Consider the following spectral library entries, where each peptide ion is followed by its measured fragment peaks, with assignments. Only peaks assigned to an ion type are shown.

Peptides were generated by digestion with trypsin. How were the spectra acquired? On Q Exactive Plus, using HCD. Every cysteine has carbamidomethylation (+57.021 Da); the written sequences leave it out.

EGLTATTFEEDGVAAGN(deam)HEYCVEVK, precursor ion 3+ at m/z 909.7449
187.070 (99) <b2>
228.132 (45) <internal GVA>
246.180 (86) <y2>
272.159 (31) <a3>
282.143 (29) <b3-H2O>
300.154 (54) <b3>
302.097 (30) <internal EDG>
357.213 (39) <y3-H2O>
375.223 (52) <y3>
383.191 (100) <b4-H2O>
738.845 (28) <y13²⁺>
767.346 (53) <y14²⁺>
824.872 (41) <y15²⁺>
889.381 (35) <y16²⁺>
1063.475 (32) <y8>
1128.494 (29) <y20²⁺>
1163.996 (33) <y21²⁺>
1235.526 (50) <y10>
1306.571 (41) <y11>
1377.607 (49) <y12>
1378.603 (55) <y12 M+1>
1533.697 (35) <y14>
1648.737 (32) <y15>
How sure: 0.95